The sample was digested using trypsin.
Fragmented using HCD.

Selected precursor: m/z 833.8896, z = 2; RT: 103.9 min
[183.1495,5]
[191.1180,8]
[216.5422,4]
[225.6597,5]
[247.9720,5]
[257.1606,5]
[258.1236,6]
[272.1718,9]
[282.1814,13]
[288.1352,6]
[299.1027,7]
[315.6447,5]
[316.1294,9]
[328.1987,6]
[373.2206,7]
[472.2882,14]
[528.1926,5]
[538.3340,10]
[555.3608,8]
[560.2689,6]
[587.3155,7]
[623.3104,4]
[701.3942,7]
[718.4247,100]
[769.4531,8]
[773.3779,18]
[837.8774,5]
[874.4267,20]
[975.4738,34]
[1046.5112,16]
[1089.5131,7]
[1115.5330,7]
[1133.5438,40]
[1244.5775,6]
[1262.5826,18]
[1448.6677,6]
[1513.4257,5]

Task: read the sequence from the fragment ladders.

The precursor, m/z 833.8896 with charge state 2+, has neutral mass 1665.765 Da.

y series, reading in from the C-terminus, initial value water plus a proton (19.018):
y2 272.1718: +253.1540 = a gap consistent with P + R
y3 373.2206: +101.0488 = T
y4 472.2882: +99.0676 = V
y5 587.3155: +115.0273 = D
y? 773.3779: +186.0624 = a gap consistent with W, or A + D, or E + G
y? 874.4267: +101.0488 = T
y? 975.4738: +101.0471 = T
y? 1046.5112: +71.0374 = A
y? 1133.5438: +87.0326 = S
y? 1262.5826: +129.0388 = E
y? 1448.6677: +186.0851 = W
Delta (MH+ - last y): 218.10 = a gap consistent with A + F

What the steps support is <218.10>WESATT<186.0624>DVT<253.1540>; they leave the rest open.

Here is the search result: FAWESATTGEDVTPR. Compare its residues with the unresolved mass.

Gap 218.10 -> FA (218.106)
Gap 186.0624 -> GE (186.064)
Gap 253.1540 -> PR (253.154)
The peptide's calculated mass is 1665.763 Da.

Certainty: near certain, 99%
Fragment annotation: a2 = 191.1180; AW internal = 258.1236; y2 = 272.1718; WE-CO internal = 288.1352; WE internal = 316.1294; y3 = 373.2206; y4 = 472.2882; y5 = 587.3155; y7 = 773.3779; y8 = 874.4267; y9 = 975.4738; y10 = 1046.5112; y11-H2O = 1115.5330; y11 = 1133.5438; y12-H2O = 1244.5775; y12 = 1262.5826; y13 = 1448.6677